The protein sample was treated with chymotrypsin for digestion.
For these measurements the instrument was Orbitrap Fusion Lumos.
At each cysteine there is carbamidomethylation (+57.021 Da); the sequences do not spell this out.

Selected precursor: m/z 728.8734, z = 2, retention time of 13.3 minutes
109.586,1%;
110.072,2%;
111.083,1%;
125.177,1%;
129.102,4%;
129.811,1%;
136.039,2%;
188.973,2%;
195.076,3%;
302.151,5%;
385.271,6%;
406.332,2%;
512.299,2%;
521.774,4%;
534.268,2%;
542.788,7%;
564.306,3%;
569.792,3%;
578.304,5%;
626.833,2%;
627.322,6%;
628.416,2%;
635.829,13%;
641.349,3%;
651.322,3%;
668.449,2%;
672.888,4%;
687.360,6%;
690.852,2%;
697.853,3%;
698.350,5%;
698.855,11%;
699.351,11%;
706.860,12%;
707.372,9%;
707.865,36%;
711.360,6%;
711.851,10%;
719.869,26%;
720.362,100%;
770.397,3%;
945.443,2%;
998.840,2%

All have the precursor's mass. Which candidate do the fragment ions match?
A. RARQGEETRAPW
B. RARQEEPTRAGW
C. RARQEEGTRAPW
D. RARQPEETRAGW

RARQEEGTRAPW, labeled C.

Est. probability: 0.99
Identified fragments: 720.362 = precursor-NH3²⁺, 719.869 = precursor-H2O²⁺, 542.788 = b9²⁺, 687.360 = y6, 578.304 = b10²⁺, 302.151 = y2, 641.349 = b5, 569.792 = b10-NH3²⁺, 770.397 = b6, 945.443 = y8, 626.833 = b11²⁺, 534.268 = b9-NH3²⁺, 512.299 = b4